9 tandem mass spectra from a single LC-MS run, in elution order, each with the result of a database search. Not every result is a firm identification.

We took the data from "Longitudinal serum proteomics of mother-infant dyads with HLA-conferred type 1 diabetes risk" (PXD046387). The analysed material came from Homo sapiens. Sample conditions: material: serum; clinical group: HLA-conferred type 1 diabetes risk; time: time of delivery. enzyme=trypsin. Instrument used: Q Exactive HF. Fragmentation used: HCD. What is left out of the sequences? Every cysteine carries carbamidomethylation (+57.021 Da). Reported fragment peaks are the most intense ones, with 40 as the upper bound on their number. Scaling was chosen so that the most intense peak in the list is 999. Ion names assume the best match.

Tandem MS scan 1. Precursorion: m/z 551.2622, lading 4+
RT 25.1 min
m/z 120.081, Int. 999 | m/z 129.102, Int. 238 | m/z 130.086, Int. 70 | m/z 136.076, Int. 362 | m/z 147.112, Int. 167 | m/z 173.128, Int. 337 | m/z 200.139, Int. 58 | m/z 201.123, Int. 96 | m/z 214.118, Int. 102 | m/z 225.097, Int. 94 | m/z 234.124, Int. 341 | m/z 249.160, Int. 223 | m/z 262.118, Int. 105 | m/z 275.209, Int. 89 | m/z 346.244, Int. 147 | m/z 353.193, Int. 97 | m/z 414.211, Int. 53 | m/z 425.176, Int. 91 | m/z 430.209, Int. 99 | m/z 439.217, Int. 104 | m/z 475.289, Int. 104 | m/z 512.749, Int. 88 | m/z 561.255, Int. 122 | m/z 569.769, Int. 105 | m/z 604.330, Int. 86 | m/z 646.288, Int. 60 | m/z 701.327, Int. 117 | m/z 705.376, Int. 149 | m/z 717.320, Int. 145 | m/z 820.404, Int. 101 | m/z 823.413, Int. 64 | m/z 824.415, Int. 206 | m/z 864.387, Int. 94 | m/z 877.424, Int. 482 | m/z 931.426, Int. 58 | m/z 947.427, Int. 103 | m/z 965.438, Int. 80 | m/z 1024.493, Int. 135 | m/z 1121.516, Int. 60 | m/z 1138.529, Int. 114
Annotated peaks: 120.081 [immonium F]; 877.424 [y8]; 136.076 [immonium Y]; 234.124 [int NF-CO]; 173.128 [int TV-CO]; 129.102 [y1-H2O]; 249.160 [a2]; 147.112 [y1]; 705.376 [y6]; 346.244 [y3]; 717.320 [b6]; 1024.493 [y9]; 561.255 [y10-NH3^2+]; 1138.529 [y10]; 262.118 [int NF]; 569.769 [y10^2+]; 439.217 [y8^2+]; 475.289 [y4]; 947.427 [b8-H2O]; 214.118 [int VN]; 820.404 [y7]; 430.209 [b3]; 353.193 [y6^2+]; 201.123 [int TV]; 864.387 [b7]; 275.209 [y2]; 512.749 [y9^2+]; 604.330 [y5]; 965.438 [b8]; 130.086 [y1-NH3]; 646.288 [b5]; 1121.516 [y10-NH3]; 200.139 [int AK]
Proposed peptides:
#1 LYH[+15.9949]SEAFTVNFGDTEEAKK (fair, 70%)

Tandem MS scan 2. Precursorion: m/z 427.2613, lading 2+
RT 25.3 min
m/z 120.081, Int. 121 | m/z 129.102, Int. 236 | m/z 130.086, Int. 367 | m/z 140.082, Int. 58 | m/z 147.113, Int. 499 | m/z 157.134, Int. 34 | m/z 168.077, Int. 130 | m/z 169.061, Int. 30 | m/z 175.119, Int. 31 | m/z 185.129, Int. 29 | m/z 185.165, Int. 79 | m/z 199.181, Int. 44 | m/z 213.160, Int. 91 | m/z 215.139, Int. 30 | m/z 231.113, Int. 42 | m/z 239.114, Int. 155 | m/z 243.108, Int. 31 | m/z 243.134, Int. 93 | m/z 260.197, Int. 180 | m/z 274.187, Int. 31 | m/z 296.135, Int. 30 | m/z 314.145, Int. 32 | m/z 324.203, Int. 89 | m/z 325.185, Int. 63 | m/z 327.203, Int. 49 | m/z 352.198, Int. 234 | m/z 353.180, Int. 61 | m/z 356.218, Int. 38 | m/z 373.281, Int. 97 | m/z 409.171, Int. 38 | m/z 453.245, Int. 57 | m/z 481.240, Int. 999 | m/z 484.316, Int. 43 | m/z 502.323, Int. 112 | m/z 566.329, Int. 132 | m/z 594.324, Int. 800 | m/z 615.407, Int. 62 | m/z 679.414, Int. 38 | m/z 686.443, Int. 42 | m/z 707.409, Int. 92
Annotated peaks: none
Proposed peptides: no peptide assigned

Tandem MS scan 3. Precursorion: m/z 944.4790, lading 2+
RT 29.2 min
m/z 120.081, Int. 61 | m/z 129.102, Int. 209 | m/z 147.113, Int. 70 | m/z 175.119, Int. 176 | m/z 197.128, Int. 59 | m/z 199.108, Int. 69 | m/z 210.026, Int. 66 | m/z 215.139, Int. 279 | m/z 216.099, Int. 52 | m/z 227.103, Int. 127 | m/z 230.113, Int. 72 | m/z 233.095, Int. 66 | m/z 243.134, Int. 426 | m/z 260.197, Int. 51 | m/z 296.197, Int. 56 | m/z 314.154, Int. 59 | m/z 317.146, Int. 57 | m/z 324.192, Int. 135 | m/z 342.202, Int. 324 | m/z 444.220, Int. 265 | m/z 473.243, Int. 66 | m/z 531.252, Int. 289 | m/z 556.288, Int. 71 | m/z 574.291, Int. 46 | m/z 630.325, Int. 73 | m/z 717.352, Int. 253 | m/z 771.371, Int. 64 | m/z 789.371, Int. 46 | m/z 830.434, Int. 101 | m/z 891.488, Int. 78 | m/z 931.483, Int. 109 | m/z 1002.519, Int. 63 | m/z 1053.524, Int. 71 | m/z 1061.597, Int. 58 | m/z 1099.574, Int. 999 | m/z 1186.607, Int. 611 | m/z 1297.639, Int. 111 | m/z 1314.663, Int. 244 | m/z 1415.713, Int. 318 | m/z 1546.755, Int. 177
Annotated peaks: 1099.574 [y7]; 1186.607 [y8]; 243.134 [b2]; 215.139 [a2]; 1314.663 [y9]; 175.119 [y1]; 1297.639 [y9-NH3]; 556.288 [b5-H2O]; 771.371 [b7-H2O]; 120.081 [immonium F]; 216.099 [int QS]; 789.371 [b7]; 574.291 [b5]
Proposed peptides:
#1 LESLMQSLK[+162.0528]M[+15.9949]NIFR (speculative, 35%)

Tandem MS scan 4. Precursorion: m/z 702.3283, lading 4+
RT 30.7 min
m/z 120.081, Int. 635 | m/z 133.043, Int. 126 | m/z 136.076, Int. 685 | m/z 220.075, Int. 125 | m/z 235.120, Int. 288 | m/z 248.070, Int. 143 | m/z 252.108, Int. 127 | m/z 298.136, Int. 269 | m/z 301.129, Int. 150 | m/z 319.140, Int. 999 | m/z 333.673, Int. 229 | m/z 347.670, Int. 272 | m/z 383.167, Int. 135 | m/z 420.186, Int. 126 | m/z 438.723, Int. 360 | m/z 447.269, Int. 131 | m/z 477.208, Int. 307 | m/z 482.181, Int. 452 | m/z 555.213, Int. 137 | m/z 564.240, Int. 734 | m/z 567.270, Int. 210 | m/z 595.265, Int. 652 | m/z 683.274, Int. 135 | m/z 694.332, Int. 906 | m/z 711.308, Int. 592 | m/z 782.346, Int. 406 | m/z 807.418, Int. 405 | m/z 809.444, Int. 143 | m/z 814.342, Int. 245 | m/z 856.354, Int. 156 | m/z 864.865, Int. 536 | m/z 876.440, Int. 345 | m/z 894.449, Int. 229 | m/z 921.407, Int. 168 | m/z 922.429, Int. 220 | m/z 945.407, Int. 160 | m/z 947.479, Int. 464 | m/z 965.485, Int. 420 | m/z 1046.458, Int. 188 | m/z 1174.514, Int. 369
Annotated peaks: 319.140 [y2]; 694.332 [b6]; 564.240 [y5]; 136.076 [immonium Y]; 595.265 [b5]; 120.081 [immonium F]; 711.308 [y6]; 864.865 [y16^2+]; 947.479 [b9-H2O]; 482.181 [b4]; 965.485 [b9]; 782.346 [y7]; 807.418 [b7]; 1174.514 [y11]; 438.723 [b8-H2O^2+]; 876.440 [b8-H2O]; 477.208 [y4]; 235.120 [int PH]; 347.670 [b6^2+]; 298.136 [b5^2+]; 814.342 [y15^2+]; 894.449 [b8]; 567.270 [a5]; 1046.458 [y9]; 921.407 [y17^2+]; 945.407 [y8]; 856.354 [y16-NH3^2+]; 301.129 [y2-H2O]; 248.070 [b2]; 383.167 [int SGTH]; 447.269 [int PHLV]; 252.108 [int NH]; 420.186 [y3]; 133.043 [a1]; 220.075 [a2]
Proposed peptides:
#1 CSPHLVLSALTSDNHGATYAFSGTHY (firm, 99%)
Modifications: only the fixed ones
Theoretical neutral mass: 2805.2817 Da
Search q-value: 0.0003
Protein: Hemopexin (HPX, P02790)
Protein's organism: Homo sapiens

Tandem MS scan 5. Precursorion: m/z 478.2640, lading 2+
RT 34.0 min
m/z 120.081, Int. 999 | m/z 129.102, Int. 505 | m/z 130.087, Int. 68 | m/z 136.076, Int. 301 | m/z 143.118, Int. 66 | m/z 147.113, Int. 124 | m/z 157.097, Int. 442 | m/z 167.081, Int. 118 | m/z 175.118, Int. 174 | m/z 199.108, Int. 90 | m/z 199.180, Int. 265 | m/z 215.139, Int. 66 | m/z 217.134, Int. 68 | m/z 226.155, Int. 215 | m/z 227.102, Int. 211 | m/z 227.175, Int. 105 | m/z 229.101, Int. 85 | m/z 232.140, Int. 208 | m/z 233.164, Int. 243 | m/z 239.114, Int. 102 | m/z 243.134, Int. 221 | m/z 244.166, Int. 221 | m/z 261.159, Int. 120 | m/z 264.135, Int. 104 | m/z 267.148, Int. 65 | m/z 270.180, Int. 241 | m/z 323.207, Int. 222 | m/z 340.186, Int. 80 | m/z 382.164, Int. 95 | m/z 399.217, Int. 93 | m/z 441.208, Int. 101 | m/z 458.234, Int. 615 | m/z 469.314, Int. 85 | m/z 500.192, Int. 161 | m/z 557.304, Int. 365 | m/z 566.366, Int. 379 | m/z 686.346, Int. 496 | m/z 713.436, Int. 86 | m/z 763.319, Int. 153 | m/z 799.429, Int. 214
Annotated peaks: 458.234 [y4]; 129.102 [a1]; 686.346 [y6]; 157.097 [b1]; 557.304 [y5]; 270.180 [b2]; 243.134 [int LE]; 799.429 [y7]; 227.102 [int PE]; 232.140 [y2]; 175.118 [y1]; 441.208 [y4-NH3]; 199.108 [int PE-CO]; 215.139 [int LE-CO]
Proposed peptides:
#1 [+43.0058]-LLEVPEGR (good, 90%)
Modifications: carbamylation on the N-terminus
Theoretical neutral mass: 954.5134 Da
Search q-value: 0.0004

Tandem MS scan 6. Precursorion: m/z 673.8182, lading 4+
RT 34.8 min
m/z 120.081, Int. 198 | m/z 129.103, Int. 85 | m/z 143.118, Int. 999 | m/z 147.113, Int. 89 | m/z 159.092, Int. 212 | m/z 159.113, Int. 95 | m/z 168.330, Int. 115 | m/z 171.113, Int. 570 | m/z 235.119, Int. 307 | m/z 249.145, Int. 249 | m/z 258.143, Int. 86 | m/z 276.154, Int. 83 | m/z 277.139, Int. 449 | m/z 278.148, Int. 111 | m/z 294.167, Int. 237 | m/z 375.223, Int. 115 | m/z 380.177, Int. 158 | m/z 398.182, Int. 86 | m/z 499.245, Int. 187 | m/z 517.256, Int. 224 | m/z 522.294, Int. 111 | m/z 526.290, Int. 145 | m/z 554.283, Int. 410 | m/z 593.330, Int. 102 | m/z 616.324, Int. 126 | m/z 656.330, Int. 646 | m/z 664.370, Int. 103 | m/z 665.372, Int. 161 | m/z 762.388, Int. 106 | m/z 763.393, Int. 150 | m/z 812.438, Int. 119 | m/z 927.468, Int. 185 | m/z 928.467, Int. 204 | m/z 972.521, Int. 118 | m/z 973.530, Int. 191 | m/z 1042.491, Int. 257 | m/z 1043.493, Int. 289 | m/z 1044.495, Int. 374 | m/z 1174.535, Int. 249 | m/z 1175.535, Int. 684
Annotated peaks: 656.330 [y11^2+]; 120.081 [immonium F]; 763.393 [y13^2+]; 616.324 [y5]; 147.113 [y1]; 129.103 [y1-H2O]
Proposed peptides:
#1 TGCSLMGASVDSTLAFNTYVHFQGK at M+1 (tentative, 60%)

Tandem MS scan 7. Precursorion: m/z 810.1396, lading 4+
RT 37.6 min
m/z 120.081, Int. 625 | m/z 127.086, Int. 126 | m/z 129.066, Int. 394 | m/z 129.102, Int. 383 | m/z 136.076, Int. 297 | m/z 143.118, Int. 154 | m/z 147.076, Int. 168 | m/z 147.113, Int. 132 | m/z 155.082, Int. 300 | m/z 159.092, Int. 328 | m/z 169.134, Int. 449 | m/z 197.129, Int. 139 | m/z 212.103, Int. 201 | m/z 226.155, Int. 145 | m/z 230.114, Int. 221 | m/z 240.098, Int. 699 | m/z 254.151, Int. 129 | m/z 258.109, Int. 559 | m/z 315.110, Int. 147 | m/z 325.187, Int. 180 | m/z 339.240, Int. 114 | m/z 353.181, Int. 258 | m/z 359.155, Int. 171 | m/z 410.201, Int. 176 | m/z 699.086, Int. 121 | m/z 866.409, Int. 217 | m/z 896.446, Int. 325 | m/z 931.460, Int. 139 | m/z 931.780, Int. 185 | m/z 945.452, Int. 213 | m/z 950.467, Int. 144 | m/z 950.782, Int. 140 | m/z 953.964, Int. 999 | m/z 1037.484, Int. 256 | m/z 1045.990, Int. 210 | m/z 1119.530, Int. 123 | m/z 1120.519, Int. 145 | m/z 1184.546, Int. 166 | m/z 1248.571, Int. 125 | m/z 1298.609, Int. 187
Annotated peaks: 953.964 [y16^2+]; 240.098 [b2-H2O]; 120.081 [immonium F]; 258.109 [b2]; 169.134 [int PV-CO]; 129.102 [y1-H2O]; 159.092 [immonium W]; 896.446 [y15^2+]; 155.082 [int GP]; 353.181 [b3-H2O]; 230.114 [a2]; 945.452 [y16-NH3^2+]; 1045.990 [y17-H2O^2+]; 1298.609 [y21-H2O^2+]; 410.201 [b4-H2O]; 359.155 [int TQE]; 1184.546 [y19-NH3^2+]; 197.129 [int PV]; 931.460 [y8-NH3]; 147.113 [y1]; 254.151 [int GPV]; 127.086 [int GP-CO]; 1248.571 [y20-NH3^2+]; 1119.530 [y18-H2O^2+]
Proposed peptides:
#1 EQLGPVTQEFW[+15.9949]DNLEKETEGLRQEMSK (speculative, 25%)
#2 EQLGP[+15.9949]VTQEFWDNLEKETEGLRQEMSK (speculative, 10%)

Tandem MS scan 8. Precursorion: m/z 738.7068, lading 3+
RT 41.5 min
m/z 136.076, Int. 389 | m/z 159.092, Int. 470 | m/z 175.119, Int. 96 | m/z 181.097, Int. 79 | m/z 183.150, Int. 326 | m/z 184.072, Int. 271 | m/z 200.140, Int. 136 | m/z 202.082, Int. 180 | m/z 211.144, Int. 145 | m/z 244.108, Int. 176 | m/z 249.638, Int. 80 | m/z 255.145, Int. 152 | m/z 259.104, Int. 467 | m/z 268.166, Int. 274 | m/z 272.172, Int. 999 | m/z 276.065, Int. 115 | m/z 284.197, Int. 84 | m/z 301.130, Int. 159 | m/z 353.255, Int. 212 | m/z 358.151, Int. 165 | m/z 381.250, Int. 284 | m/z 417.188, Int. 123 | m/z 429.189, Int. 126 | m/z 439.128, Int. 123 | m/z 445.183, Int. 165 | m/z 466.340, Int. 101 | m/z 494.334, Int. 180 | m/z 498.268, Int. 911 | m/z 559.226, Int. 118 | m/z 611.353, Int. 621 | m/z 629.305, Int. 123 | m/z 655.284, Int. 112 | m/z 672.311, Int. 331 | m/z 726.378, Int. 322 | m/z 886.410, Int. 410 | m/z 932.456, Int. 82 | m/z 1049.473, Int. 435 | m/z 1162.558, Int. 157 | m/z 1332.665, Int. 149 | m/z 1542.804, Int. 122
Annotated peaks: 272.172 [y2]; 498.268 [y4]; 611.353 [y5]; 159.092 [immonium W]; 259.104 [b3]; 1049.473 [y8]; 886.410 [y7]; 136.076 [immonium Y]; 672.311 [b6]; 183.150 [int IP-CO]; 726.378 [y6]; 381.250 [int IPIG]; 268.166 [int PIG]; 184.072 [b2-H2O]; 494.334 [int PIGLL]; 202.082 [b2]; 244.108 [int GW]; 445.183 [b4]; 358.151 [int GWN]; 301.130 [int WN]; 1162.558 [y9]; 255.145 [y2-NH3]; 1332.665 [y11]; 211.144 [int IP]; 429.189 [int AGWN]; 417.188 [a4]; 439.128 [int YCD]; 1542.804 [y13]; 559.226 [b5]; 276.065 [int CD]; 655.284 [b6-NH3]; 175.119 [y1]; 284.197 [int IGL]; 249.638 [y4^2+]
Proposed peptides:
#1 [+43.0058]-SAGWNIPIGLLYCDLPEPR (good, 90%)
Modifications: carbamylation on the N-terminus
Theoretical neutral mass: 2213.0939 Da
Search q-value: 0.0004
Protein: Serotransferrin (TF, P02787)
Protein's organism: Homo sapiens

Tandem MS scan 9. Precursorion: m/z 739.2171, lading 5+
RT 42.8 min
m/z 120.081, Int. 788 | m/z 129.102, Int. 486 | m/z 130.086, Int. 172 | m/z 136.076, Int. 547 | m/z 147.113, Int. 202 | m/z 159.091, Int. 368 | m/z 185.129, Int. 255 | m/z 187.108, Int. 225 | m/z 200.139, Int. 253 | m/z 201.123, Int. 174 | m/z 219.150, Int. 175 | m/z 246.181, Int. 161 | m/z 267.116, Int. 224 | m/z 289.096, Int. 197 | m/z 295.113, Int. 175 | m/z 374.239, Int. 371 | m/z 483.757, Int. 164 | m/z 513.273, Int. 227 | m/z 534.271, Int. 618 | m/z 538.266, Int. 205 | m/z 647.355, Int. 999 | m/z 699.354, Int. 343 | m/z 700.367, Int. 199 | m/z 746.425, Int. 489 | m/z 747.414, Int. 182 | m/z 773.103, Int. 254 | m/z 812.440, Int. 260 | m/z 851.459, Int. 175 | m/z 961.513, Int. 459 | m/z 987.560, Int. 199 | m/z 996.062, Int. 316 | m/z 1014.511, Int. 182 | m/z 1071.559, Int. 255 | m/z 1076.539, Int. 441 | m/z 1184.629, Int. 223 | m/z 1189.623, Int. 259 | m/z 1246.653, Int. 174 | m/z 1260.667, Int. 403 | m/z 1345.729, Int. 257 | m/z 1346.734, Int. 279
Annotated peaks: 647.355 [y6]; 120.081 [immonium F]; 534.271 [y5]; 136.076 [immonium Y]; 746.425 [y7]; 129.102 [y1-H2O]; 961.513 [y9]; 1076.539 [y10]; 1260.667 [y12]; 374.239 [y4]; 159.091 [immonium W]; 699.354 [b6]; 996.062 [b18^2+]; 1346.734 [b12 isotope]; 812.440 [b7]; 1189.623 [y11]; 1345.729 [b12]; 185.129 [int LA]; 773.103 [b21^3+]; 513.273 [b5]; 147.113 [y1]; 987.560 [b18-NH3^2+]; 289.096 [int CGA]; 201.123 [int SL]; 1246.653 [b11]; 130.086 [y1-NH3]; 483.757 [b9-H2O^2+]; 246.181 [y2]
Proposed peptides:
#1 RAPSTWLTAYVVKVFSLAVNLIAIDSQVLCGAVK at M+2 (firm, 98%)
Modifications: only the fixed ones
Theoretical neutral mass: 3689.0379 Da
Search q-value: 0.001
Protein: Complement C3 (C3, P01024)
Protein's organism: Homo sapiens